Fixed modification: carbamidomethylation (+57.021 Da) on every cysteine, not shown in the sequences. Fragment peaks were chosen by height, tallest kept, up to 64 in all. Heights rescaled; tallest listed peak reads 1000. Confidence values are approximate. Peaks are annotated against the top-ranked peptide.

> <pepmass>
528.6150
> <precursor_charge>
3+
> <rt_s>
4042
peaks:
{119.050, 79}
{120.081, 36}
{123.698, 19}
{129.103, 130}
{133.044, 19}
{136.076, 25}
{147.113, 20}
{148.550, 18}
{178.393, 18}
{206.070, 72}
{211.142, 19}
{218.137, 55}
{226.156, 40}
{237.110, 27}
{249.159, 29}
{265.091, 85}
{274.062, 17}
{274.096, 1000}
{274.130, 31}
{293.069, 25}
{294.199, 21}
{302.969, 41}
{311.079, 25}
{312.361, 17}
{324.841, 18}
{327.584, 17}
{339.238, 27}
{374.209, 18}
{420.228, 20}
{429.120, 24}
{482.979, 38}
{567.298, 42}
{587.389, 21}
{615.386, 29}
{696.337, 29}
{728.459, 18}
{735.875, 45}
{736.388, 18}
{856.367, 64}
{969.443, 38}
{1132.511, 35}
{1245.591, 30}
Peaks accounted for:
y1+	147.113
y3+	420.228
y4+	567.298
y5+	696.337
y6+	856.367
y7+	969.443
y8+	1132.511
y9+	1245.591
y11++	735.875
b2+	211.142
b3+	339.238
b5+	615.386
b6+	728.459
y1-H2O+	129.103
a5+	587.389
F immonium	120.081
C(cam) immonium	133.044
Y immonium	136.076
Rank 1: LPKLYLCEFCLK
Est. probability: 0.99
Precursor mass error: -1.2 ppm; Share of listed intensity explained: 27%; Bonds covered: 10 of 11; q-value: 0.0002; Order not shown by the fragments: C10-L11

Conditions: Sample species: Homo sapiens. Recorded for this sample: strain: HEK293; material: cells; extract: FLAG immunoprecipitation. Digested with trypsin. Which instrument and fragmentation? Q Exactive HF and HCD.